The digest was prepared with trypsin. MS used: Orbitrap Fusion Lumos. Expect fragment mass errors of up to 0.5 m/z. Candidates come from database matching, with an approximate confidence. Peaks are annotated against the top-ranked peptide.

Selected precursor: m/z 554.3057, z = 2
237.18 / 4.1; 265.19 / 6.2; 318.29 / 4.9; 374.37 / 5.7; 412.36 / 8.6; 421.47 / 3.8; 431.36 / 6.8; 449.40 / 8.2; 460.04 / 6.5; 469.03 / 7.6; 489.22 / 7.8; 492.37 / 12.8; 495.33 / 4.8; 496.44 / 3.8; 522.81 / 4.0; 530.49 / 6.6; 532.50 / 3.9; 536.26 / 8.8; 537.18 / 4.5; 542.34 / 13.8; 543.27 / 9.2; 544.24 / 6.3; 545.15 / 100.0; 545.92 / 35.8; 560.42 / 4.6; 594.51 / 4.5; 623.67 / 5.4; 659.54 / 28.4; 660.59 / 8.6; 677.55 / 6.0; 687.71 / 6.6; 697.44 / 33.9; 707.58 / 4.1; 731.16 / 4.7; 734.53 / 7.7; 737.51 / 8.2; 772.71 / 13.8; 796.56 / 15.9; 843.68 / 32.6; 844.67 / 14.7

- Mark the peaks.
  374.37 = y(3), 560.42 = y(5), 659.54 = y(6), 772.71 = y(7), 843.68 = y(8), 265.19 = b(2), 449.40 = b(4), 677.55 = b(6), 734.53 = b(7), 542.34 = y(5)-H2O, 318.29 = b(3)-H2O, 530.49 = b(5)-H2O, 237.18 = a(2), 421.47 = a(4), 545.15 = precursor-H2O++, 660.59 = y(6) 13C, 844.67 = y(8) 13C

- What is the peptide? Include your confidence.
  {"YTALVEGNLK": "99%"}